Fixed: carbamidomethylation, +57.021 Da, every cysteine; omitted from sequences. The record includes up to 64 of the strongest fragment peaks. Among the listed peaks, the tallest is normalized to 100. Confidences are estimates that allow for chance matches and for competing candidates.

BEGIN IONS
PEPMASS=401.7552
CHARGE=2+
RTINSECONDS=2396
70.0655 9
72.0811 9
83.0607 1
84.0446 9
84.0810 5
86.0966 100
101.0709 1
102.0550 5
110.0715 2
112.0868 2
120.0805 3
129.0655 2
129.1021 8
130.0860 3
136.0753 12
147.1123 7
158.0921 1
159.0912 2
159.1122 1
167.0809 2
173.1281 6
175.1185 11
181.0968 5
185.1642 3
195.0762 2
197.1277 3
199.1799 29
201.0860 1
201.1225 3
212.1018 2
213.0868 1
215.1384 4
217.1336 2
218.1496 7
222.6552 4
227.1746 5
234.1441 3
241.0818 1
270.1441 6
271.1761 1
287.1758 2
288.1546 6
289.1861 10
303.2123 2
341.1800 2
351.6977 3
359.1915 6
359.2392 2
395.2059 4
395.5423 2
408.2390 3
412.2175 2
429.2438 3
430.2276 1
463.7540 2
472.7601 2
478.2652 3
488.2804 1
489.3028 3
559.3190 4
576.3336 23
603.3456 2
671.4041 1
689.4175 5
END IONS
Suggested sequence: LLSSIAAK
How sure: near certain
Chemical formula: C36H67N9O11 | Calculated mass: 801.4960 Da | Error: -0.2 ppm | Bonds covered: 6 of 7 | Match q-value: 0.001 | Source protein: Dolichyl-diphosphooligosaccharide--protein glycosyltransferase subunit 2 (MEDL_56107, A0A8S3UP20) | Precursor neutral mass: 801.496 Da | Residues the ladder does not order: S4-I5
What each peak is:
147.11,y1
218.15,y2
289.19,y3
489.30,y5
576.33,y6
689.42,y7
227.17,b2
129.10,y1-H2O
130.09,y1-NH3
201.12,y2-NH3
271.18,y3-H2O
671.40,y7-H2O
199.18,a2
270.14,int LSS-H2O
288.15,int LSS
359.19,int SSIA
84.08,immonium K-NH3
86.10,immonium L/I

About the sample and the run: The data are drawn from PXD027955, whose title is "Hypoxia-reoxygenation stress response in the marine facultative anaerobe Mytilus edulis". The sample material stems from Mytilus edulis. Proteins were proteolysed with trypsin. The instrument was Q Exactive.